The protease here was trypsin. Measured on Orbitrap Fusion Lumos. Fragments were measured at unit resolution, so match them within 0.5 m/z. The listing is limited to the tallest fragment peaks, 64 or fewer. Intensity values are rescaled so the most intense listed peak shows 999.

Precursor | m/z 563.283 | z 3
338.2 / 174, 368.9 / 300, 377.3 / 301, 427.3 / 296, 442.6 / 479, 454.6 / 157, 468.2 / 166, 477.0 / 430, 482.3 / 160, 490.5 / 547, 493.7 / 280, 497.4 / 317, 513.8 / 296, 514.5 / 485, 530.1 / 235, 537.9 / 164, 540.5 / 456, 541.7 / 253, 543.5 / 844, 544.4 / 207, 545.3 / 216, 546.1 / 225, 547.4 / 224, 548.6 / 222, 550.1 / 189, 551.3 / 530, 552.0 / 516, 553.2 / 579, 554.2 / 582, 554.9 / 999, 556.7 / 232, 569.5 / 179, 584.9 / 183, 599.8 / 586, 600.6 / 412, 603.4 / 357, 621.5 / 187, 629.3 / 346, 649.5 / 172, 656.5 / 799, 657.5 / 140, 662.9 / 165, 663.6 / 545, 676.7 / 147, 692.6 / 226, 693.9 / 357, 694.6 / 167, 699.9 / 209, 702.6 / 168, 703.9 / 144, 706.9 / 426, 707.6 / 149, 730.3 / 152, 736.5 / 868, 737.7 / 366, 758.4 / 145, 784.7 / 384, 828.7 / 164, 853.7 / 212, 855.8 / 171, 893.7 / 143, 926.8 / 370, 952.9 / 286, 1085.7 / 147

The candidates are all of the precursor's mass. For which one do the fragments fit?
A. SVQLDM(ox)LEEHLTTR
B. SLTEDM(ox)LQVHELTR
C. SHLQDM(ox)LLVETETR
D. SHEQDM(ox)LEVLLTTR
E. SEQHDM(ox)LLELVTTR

D; SHEQDM(ox)LEVLLTTR.

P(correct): 99%
Fragment ions: 377.3: y(3), 482.3: b(4), 490.5: y(4), 493.7: b(8) 2+, 543.5: b(9) 2+, 599.8: b(10) 2+, 603.4: y(5), 656.5: b(11) 2+, 702.6: y(6), 706.9: b(12) 2+